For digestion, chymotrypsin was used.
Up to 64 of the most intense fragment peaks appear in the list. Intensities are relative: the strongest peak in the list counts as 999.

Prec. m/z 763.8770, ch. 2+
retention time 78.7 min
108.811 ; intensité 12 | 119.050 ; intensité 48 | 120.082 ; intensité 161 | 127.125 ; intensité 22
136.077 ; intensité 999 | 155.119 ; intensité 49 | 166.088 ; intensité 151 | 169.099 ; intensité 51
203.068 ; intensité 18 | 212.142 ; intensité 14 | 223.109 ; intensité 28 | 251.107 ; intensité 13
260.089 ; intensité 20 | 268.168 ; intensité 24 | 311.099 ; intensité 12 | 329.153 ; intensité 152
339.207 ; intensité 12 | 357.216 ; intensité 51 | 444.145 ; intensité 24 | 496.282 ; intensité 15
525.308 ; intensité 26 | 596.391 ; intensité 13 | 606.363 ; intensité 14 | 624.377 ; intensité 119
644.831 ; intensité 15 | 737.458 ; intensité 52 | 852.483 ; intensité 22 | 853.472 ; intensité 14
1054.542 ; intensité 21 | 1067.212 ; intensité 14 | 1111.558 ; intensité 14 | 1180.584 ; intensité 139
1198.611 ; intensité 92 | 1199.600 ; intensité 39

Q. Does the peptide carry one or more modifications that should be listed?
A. Yes, as follows: an acetaldehyde adduct on the N-terminus.

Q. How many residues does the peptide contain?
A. It contains 14 residues.

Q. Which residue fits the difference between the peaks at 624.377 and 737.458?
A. The gap is 113.081, which matches leucine or isoleucine (L/I), residue mass 113.084.

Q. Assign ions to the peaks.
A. 166.088 (y1) | 329.153 (y2) | 155.119 (b1) | 357.216 (b3) | 525.308 (b5) | 624.377 (b6) | 737.458 (b7) | 852.483 (b8) | 1054.542 (b10) | 1198.611 (b12) | 339.207 (b3-H2O) | 606.363 (b6-H2O) | 1180.584 (b12-H2O) | 127.125 (a1) | 169.099 (int(PA)) | 203.068 (int(DS)) | 223.109 (int(SY-CO)) | 251.107 (int(SY)) | 260.089 (int(SDG)) | 268.168 (int(PAV)) | 496.282 (int(PAVLD)) | 120.082 (imm F) | 136.077 (imm Y)

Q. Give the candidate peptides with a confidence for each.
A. (+26)-KTTPAVLDSDGSYF
How sure: very likely

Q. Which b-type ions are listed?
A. b1, b3, b5, b6, b7, b8, b10 and b12.

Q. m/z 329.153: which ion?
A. The signal at m/z 329.153 is annotated y2: the last 2 residues (YF), charge 1+.

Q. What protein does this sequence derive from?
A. Ig gamma chain C region (P01870, Oryctolagus cuniculus), residues 268 to 281 (not unique: other genes encoding it, 1).